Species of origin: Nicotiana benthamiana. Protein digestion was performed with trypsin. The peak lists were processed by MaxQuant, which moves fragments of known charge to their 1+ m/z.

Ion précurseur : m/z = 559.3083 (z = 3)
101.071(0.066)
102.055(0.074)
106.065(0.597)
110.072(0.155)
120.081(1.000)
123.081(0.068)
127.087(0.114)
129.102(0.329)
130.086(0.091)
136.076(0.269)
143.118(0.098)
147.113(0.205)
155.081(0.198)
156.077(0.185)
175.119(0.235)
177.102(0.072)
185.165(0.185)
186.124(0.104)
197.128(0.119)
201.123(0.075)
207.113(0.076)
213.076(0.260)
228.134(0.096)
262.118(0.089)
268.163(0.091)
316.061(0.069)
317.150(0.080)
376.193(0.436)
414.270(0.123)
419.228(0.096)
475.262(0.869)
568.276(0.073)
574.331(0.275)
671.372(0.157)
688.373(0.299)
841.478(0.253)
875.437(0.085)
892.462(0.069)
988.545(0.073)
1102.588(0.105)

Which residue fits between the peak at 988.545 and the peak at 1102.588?
The observed gap, 114.043, agrees with the residue mass of asparagine (N), 114.043.

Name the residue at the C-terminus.
R = arginine.

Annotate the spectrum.
ion	m/z
y1 +R	175.12
y3 +SN	376.19
y4 +V	475.26
y5 +V	574.33
y6 +N	688.37
y8 +GF	892.46
b6	671.37
b8 +LG	841.48
b9 +F	988.55
b10 +N	1102.59
y8-NH3	875.44
internal LS	201.12
internal NL	228.13
internal FN	262.12
immonium E	102.06
immonium F	120.08

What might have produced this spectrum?
KVNLSELGFNVVSNR
Assignment confidence: 0.99

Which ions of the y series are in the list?
y1, y3, y4, y5, y6 and y8.

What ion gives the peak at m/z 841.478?
The peak at m/z 841.478 is assigned to b8, which represents the first 8 residues (KVNLSELG), charge 1+.